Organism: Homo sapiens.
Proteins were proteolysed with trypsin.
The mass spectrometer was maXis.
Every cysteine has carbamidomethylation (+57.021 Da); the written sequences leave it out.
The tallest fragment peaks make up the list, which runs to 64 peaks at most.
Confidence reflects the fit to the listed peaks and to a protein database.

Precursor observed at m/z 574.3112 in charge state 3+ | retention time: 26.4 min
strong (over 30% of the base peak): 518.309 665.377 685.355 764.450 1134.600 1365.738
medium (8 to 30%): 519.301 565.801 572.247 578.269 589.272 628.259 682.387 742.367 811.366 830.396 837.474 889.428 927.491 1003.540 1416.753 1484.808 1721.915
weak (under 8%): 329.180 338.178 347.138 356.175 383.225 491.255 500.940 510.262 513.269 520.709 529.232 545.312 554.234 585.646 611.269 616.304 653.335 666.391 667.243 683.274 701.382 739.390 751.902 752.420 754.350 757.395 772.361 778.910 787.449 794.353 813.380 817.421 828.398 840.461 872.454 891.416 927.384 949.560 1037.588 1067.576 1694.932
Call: FAHTDLSGKVFVFPR
Confidence in the match: 0.99
Also possible: none in contention
PTMs: none | Formula: C82H121N21O20 | Explained intensity: 41% | Backbone bonds with an ion: 7 of 14 | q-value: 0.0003 | Protein match: Serum amyloid P-component (APCS, P02743) | Organism: Homo sapiens | Order not shown by the fragments: F1-A2, T4-D5, L6-S7, G8-K9, V12-R15
Peak labels:
b3+	356.175
y4+	518.309
b5-H2O+	554.234
b5+	572.247
y5+	665.377
y13++	751.902
b7-H2O+	754.350
y6+	764.450
b7+	772.361
y14-NH3++	778.910
b8-H2O+	811.366
y8+	949.560
y12+	1365.738
y13-H2O+	1484.808